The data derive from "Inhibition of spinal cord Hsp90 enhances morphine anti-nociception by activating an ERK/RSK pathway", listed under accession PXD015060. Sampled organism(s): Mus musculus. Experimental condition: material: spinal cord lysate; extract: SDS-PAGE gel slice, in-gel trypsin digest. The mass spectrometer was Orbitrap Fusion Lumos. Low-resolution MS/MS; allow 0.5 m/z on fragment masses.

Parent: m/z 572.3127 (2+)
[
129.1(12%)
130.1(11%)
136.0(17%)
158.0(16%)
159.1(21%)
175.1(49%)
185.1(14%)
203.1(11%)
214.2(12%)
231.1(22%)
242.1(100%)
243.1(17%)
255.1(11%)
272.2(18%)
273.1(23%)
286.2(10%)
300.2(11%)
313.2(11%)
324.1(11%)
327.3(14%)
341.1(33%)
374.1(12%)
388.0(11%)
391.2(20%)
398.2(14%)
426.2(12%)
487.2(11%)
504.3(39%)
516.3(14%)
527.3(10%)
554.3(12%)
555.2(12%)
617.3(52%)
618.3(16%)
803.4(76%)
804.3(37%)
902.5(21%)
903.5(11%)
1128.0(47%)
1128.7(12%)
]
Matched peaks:
| m/z | ion |
|---|---|
| 158.0 | y1-NH3 |
| 159.1 | immonium W |
| 175.1 | y1 |
| 214.2 | a2 |
| 242.1 | b2 |
| 272.2 | y2-H2O |
| 273.1 | y2-NH3 |
| 300.2 | y5-H2O^2 |
| 313.2 | a3 |
| 324.1 | b3-NH3 |
| 341.1 | b3 |
| 374.1 | y3-NH3 |
| 391.2 | y3 |
| 487.2 | y4-NH3 |
| 504.3 | y4 |
| 527.3 | b4 |
| 617.3 | y5 |
| 618.3 | y5 iso1 |
| 803.4 | y6 |
| 804.3 | y6 iso1 |
| 902.5 | y7 |
| 903.5 | y7 iso1 |
Sequence: [+42.0106]-AQVWLLTDR [99%]
PTMs: acetylation on the N-terminus | Chemical formula: C52H82N14O15 | Monoisotopic mass: 1142.6084 Da | Matched intensity: 69% | Bonds covered: 6 of 8 | Protein match: N-acetylaspartylglutamate synthase A (Rimkla, Q6PFX8) | Neutral mass: 1142.611 Da